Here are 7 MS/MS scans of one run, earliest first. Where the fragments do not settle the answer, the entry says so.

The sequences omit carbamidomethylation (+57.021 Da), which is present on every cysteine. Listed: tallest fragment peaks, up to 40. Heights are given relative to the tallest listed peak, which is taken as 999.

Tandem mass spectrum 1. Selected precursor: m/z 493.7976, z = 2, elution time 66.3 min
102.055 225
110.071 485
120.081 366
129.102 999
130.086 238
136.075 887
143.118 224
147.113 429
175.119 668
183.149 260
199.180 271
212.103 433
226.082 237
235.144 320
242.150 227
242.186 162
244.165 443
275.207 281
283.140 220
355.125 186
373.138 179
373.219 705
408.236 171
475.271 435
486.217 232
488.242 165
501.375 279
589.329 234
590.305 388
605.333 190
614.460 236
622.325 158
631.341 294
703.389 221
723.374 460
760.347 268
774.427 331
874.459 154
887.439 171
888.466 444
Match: [Formyl]-GASEIILKK [likely, 65%] / GAS[Formyl]EIILKK [long shot, 10%] / GAS[Formyl]EILLKK [long shot, 10%]
Ion assignments under the best match: 147.113 = y1; 275.207 = y2; 501.375 = y4; 614.460 = y5; 373.138 = b4; 486.217 = b5; 129.102 = y1-H2O; 130.086 = y1-NH3; 226.082 = b3-H2O; 355.125 = b4-H2O; 102.055 = Imm-E

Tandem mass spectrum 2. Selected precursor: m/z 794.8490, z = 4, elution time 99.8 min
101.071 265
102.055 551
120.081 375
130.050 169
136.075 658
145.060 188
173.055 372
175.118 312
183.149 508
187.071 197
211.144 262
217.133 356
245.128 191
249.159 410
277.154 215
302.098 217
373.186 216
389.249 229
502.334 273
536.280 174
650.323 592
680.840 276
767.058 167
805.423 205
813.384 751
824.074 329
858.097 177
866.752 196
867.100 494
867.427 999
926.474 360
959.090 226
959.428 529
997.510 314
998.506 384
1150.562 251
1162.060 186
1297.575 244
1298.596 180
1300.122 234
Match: DGEPIENEEEDDEKHIFS[Formyl]DDSSELTIR [long shot, 30%] / another sequence or form [likely, 70%]
Ion assignments: 175.118 = y1; 389.249 = y3; 502.334 = y4; 959.090 = y24^3; 173.055 = b2; 302.098 = b3; 145.060 = a2; 102.055 = Imm-E; 120.081 = Imm-F; 959.428 = y24^3 M+1

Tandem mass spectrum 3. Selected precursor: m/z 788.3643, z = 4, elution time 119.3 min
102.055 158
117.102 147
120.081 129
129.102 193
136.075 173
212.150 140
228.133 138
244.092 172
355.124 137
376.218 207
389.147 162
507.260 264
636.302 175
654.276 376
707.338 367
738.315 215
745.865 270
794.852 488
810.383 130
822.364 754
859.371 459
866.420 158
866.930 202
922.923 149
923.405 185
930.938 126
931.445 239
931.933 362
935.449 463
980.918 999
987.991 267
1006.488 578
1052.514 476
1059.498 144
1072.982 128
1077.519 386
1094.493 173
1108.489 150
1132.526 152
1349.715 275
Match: KKSEPSS[Phospho]PDHGSSAIEQDLAALDAEMTQK [toss-up, 45%] / KKS[Phospho]EPSSPDHGSSAIEQDLAALDAEMTQK [long shot, 25%] / KKSEPS[Phospho]SPDHGSSAIEQDLAALDAEMTQK [long shot, 15%] / KKSEPSSPDHGS[Phospho]SAIEQDLAALDAEMTQK [long shot, 5%]
The site of the modification is ambiguous.
Ion assignments under the best match: 376.218 = y3; 507.260 = y4; 636.302 = y5; 707.338 = y6; 822.364 = y7; 935.449 = y8; 1006.488 = y9; 1077.519 = y10; 129.102 = b2^2; 738.315 = b14^2; 794.852 = b15^2; 859.371 = b16^2; 923.405 = b17^2; 980.918 = b18^2; 654.276 = b18^3; 1072.982 = b20^2; 1108.489 = b21^2; 1059.498 = y10-H2O; 228.133 = b4-H2O^2; 1132.526 = b11-H3PO4; 745.865 = b15-H3PO4^2; 810.383 = b16-H3PO4^2; 931.933 = b18-H3PO4^2; 244.092 = QD internal; 102.055 = Imm-E

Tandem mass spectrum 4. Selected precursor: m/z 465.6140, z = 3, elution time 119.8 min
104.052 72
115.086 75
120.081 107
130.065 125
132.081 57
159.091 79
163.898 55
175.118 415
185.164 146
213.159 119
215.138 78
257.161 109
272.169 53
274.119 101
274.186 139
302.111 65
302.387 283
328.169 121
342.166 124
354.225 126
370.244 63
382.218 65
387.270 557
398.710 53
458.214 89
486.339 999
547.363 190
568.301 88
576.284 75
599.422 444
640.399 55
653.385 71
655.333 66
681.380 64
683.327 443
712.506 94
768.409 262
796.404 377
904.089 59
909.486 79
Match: N[Deamidated]WRPQLLVLVR [near certain, 99%]
Modified residues: deamidation on N1
Bond coverage: 9 of 10
Ion assignments: 175.118 = y1; 274.186 = y2; 387.270 = y3; 486.339 = y4; 599.422 = y5; 712.506 = y6; 547.363 = y9^2; 640.399 = y10^2; 302.111 = b2; 458.214 = b3; 683.327 = b5; 342.166 = b5^2; 796.404 = b6; 398.710 = b6^2; 909.486 = b7; 257.161 = y2-NH3; 370.244 = y3-NH3; 274.119 = a2; 655.333 = a5; 768.409 = a6; 185.164 = LV-CO internal; 213.159 = LV internal; 382.218 = RPQ internal; 568.301 = WRPQ internal; 159.091 = Imm-W

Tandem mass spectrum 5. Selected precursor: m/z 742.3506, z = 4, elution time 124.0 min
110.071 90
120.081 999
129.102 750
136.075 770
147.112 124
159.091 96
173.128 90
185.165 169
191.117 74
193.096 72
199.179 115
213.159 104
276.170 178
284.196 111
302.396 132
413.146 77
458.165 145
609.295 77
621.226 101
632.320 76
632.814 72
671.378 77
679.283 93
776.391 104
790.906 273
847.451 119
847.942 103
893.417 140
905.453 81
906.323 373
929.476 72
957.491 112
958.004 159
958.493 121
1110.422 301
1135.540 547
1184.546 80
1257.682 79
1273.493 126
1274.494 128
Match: [Formyl]-EYHYGNNFGYIVAFKPFDGEEWKK [long shot, 35%] / another sequence or form [likely, 65%]
Ion assignments: 147.112 = y1; 776.391 = y6; 1135.540 = y9; 632.320 = y10^2; 790.906 = y13^2; 847.451 = y14^2; 957.491 = y16^2; 458.165 = b3; 621.226 = b4; 1110.422 = b9; 1273.493 = b10; 129.102 = y1-H2O; 185.165 = IV-CO internal; 213.159 = IV internal; 276.170 = FK internal; 284.196 = IVA internal; 110.071 = Imm-H; 120.081 = Imm-F; 136.075 = Imm-Y; 159.091 = Imm-W; 632.814 = y10^2 M+1; 847.942 = y14^2 M+1; 958.004 = y16^2 M+1; 958.493 = y16^2 M+2; 1274.494 = b10 M+1

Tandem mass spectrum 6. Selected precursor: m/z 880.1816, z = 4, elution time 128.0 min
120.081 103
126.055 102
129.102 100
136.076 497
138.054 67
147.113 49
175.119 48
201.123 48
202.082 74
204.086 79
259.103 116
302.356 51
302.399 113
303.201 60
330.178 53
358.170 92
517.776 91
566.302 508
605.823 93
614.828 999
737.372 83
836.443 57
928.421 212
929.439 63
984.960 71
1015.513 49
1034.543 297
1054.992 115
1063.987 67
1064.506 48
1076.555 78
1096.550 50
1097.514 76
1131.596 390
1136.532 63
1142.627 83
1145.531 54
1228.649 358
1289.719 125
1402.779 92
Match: ISKFS[Phospho]PIEEAKDVESDLASYPPPTVSSSLTSR [likely, 70%] / another sequence or form [long shot, 30%]
Ion assignments: 175.119 = y1; 737.372 = y7; 836.443 = y8; 1034.543 = y10; 517.776 = y10^2; 1131.596 = y11; 566.302 = y11^2; 1228.649 = y12; 614.828 = y12^2; 201.123 = b2; 928.421 = b16^2; 984.960 = b17^2; 1063.987 = b19^2; 1145.531 = b20^2; 605.823 = y12-H2O^2; 1054.992 = b19-H2O^2; 358.170 = YPP internal; 120.081 = Imm-F; 136.076 = Imm-Y; 1064.506 = b19^2 M+1

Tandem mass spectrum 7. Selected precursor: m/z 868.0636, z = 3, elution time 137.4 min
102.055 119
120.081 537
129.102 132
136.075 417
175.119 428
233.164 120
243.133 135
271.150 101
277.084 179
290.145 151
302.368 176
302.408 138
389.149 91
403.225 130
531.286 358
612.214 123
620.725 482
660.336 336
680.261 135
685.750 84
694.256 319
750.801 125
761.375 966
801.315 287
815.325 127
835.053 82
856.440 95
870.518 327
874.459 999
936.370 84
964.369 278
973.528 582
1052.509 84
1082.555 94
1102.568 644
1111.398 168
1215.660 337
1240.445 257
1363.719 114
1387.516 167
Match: NRN[Deamidated]GDENYM[Oxidation]EFLEVLTEQLDR [likely, 75%] / NRNGDEN[Deamidated]YM[Oxidation]EFLEVLTEQLDR [long shot, 15%]
The site of the modification is ambiguous.
Ion assignments under the best match: 175.119 = y1; 290.145 = y2; 403.225 = y3; 531.286 = y4; 660.336 = y5; 761.375 = y6; 874.459 = y7; 973.528 = y8; 1102.568 = y9; 1215.660 = y10; 271.150 = b2; 136.075 = b2^2; 801.315 = b7; 964.369 = b8; 1111.398 = b9; 1240.445 = b10; 620.725 = b10^2; 1387.516 = b11; 694.256 = b11^2; 750.801 = b12^2; 815.325 = b13^2; 856.440 = y7-H2O; 612.214 = b10-NH3^2; 685.750 = b11-NH3^2; 936.370 = a8; 243.133 = LE internal; 277.084 = M[Oxidation]E internal; 102.055 = Imm-E; 120.081 = Imm-F

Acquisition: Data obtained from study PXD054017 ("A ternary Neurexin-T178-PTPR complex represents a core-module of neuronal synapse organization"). Species listed for the study: Mus musculus and Rattus norvegicus. Sample details: material: brain membrane fraction; treatment: none (input membranes); method: Q Exactive HF-X, HCD top25. The digestion used trypsin. The experiment used HCD for fragmentation.